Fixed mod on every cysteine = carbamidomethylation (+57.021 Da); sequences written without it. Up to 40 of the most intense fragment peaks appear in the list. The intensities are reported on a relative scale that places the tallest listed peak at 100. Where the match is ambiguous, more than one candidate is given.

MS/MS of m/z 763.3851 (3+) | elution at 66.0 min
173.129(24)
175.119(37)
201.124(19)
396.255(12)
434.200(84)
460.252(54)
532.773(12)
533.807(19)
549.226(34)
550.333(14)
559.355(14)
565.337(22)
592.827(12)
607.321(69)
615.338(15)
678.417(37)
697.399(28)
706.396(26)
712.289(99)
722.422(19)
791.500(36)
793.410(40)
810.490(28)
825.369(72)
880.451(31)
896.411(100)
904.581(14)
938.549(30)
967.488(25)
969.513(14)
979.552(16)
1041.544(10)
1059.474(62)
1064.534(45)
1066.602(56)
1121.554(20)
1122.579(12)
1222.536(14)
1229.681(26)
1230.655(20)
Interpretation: SLVLHFLQQYYAIYDSGDR (0.99)
Modified residues: none
Calculated monoisotopic mass: 2287.1273 Da
Error: +2.7 ppm
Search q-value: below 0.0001
Protein match: Nuclear RNA export factor 1 (NXF1, Q9UBU9)
Position in protein: 385-403
Organism: Homo sapiens
Neutral mass: 2287.133 Da
Fragment ions:
173.129 → a2
175.119 → y1
201.124 → b2
434.200 → y4
533.807 → b9 2+
549.226 → y5
550.333 → b5
615.338 → b10 2+
697.399 → b6
712.289 → y6
810.490 → b7
825.369 → y7
896.411 → y8
938.549 → b8
1059.474 → y9
1066.602 → b9
1222.536 → y10

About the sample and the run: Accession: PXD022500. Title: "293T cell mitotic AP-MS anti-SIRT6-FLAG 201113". Biological source: Homo sapiens. Sample details: strain: HEK293T; material: cells; treatment: paclitaxel (mitotic arrest); time: mitosis; medium: DMEM with 10% fetal bovine serum; extract: anti-FLAG immunoprecipitation, in-gel digest. Peptides were generated by digestion with trypsin. Which instrument and fragmentation? Q Exactive HF and HCD.